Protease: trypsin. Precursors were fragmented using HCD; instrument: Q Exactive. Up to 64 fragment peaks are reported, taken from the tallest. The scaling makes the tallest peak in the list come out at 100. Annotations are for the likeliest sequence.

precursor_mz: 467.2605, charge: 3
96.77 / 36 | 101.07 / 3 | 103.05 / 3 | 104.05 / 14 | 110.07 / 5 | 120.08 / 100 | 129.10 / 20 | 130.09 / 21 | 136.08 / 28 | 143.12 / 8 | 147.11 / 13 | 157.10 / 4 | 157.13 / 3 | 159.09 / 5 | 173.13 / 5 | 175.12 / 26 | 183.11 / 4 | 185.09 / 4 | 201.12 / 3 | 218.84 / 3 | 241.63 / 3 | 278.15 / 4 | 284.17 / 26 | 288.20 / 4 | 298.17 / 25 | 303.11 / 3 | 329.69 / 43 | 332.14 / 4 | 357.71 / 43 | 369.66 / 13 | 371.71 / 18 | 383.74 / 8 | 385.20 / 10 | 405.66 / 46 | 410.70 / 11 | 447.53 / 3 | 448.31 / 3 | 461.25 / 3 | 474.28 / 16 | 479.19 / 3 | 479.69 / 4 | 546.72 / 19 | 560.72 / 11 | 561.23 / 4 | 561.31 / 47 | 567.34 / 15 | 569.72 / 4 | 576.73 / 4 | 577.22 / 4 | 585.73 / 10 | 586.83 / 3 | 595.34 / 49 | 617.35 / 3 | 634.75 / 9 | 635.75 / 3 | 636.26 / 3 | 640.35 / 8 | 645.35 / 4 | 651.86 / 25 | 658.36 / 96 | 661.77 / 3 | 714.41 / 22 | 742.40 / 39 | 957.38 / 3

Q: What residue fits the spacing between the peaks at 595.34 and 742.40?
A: The distance between the peaks is 147.06, which fits the residue mass of phenylalanine (F), 147.07.

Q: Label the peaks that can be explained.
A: y1 at 175.12; y2 at 288.20; y3 at 474.28; y4 at 561.31; y5 at 658.36; y5^2+ at 329.69; y10^2+ at 651.86; b3 at 385.20; b4^2+ at 241.63; b5 at 595.34; b5^2+ at 298.17; b6 at 742.40; b6^2+ at 371.71; y5-18 at 640.35; a5 at 567.34; a6 at 714.41; parent-18^3+ at 461.25; internal PS-28 at 157.10; internal PS at 185.09; imm(M) at 104.05; imm(F) at 120.08; imm(W) at 159.09

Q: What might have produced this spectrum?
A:
#1 PMRPLFPSWLR (secure)

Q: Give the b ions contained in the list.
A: b3, b4, b5 and b6.